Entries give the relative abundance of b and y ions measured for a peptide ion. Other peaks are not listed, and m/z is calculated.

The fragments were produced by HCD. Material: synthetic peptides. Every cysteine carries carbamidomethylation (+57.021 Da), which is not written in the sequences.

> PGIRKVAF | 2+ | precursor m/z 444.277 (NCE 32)
155.081 18 b2
166.086 98 y1
237.123 43 y2
276.684 8 b5++
326.219 40 b6++
361.737 95 b7++
395.750 13 y7++
424.267 12 b4
464.287 4 y4
552.362 40 b5
620.388 10 y5
651.430 43 b6
722.467 31 b7
733.472 16 y6
790.493 100 y7

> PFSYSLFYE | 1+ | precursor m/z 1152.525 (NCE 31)
245.128 78 b2
311.124 20 y2
332.160 100 b3
495.224 32 b4
582.256 34 b5
695.340 26 b6
842.408 12 b7

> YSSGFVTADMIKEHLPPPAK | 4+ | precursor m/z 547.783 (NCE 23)
147.113 3 y1
251.103 29 b2
255.158 14 y5++
311.700 2 y6++
412.255 5 y4
459.252 2 y12+++
482.931 3 y13+++
508.798 3 y9++
509.308 39 y5
516.613 10 y14+++
522.913 5 b14+++
542.225 5 b5
549.636 14 y15+++
560.608 8 b15+++
565.340 6 y10++
598.659 11 y16+++
617.666 20 y17+++
622.392 2 y6
630.860 7 y11++
646.677 100 y18+++
675.687 51 y19+++
681.340 2 b19+++
688.374 18 y12++
723.892 21 y13++
774.416 44 y14++
783.867 9 b14++
823.950 20 y15++
840.409 5 b15++
897.485 3 y16++
925.995 6 y17++

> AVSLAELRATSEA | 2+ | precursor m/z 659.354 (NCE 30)
171.113 42 b2
219.098 6 y2
258.145 32 b3
306.130 13 y3
371.229 7 b4
442.266 8 b5
456.269 2 b9++
571.309 4 b6
614.830 4 b12++
634.315 23 y6
747.400 37 y7
840.494 10 b8
876.442 53 y8
911.531 7 b9
947.479 100 y9
1012.579 22 b10
1060.563 21 y10
1099.611 10 b11
1147.595 73 y11
1228.653 3 b12

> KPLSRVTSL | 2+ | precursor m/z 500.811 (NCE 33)
132.102 4 y1
219.134 5 y2
226.155 5 b2
339.239 2 b3
391.748 2 b7++
435.264 4 b8++
436.764 31 y8++
575.351 2 y5
662.383 21 y6
775.467 29 y7
872.520 100 y8

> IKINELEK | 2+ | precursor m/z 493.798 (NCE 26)
147.113 6 y1
242.186 17 b2
276.155 3 y2
355.270 5 b3
389.239 4 y3
437.256 55 y7++
518.282 3 y4
598.356 3 b5
632.325 16 y5
711.440 2 b6
745.409 100 y6
840.483 5 b7
873.504 15 y7

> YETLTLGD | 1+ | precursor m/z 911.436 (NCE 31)
191.066 4 y2
293.113 86 b2
304.150 14 y3
394.161 100 b3
405.198 13 y4
507.245 18 b4
608.293 19 b5

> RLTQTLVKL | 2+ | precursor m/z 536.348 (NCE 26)
132.102 1 y1
260.197 31 y2
300.677 2 b5++
357.219 5 b6++
359.265 6 y3
406.753 2 b7++
470.801 1 b8++
472.349 1 y4
499.299 2 b4
600.346 7 b5
713.430 31 b6
812.499 100 b7
940.594 3 b8

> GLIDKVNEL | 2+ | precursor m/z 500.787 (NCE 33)
132.102 46 y1
171.113 54 b2
261.145 6 y2
284.197 7 b3
375.187 9 y3
399.224 5 b4
415.735 2 y7++
474.256 6 y4
527.319 3 b5
602.351 28 y5
626.387 16 b6
717.378 100 y6
740.430 13 b7
830.462 68 y7
869.473 15 b8

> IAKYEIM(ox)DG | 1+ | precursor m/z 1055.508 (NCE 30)
313.223 29 b3
338.102 25 y3
451.186 19 y4
476.287 72 b4
605.329 100 b5
718.413 88 b6
743.292 13 y6
865.449 13 b7
871.387 32 y7
980.476 12 b8

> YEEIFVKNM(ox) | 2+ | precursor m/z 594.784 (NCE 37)
166.053 10 y1
280.096 40 y2
293.113 100 b2
408.191 78 y3
422.156 41 b3
507.260 30 y4
535.240 3 b4
654.328 29 y5
767.412 6 y6
896.455 5 y7

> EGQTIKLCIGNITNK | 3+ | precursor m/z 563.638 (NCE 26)
147.113 5 y1
187.071 3 b2
261.156 10 y2
315.130 6 b3
323.680 3 y6++
362.203 24 y3
380.222 6 y7++
385.724 2 b7++
460.237 5 y8++
475.287 13 y4
516.779 3 y9++
580.826 94 y10++
589.330 23 y5
637.368 44 y11++
646.352 100 y6
687.892 79 y12++
751.922 7 y13++
759.436 34 y7
770.441 2 b7
780.432 12 y14++
919.467 15 y8
930.471 4 b8
1032.551 9 y9
1160.646 1 y10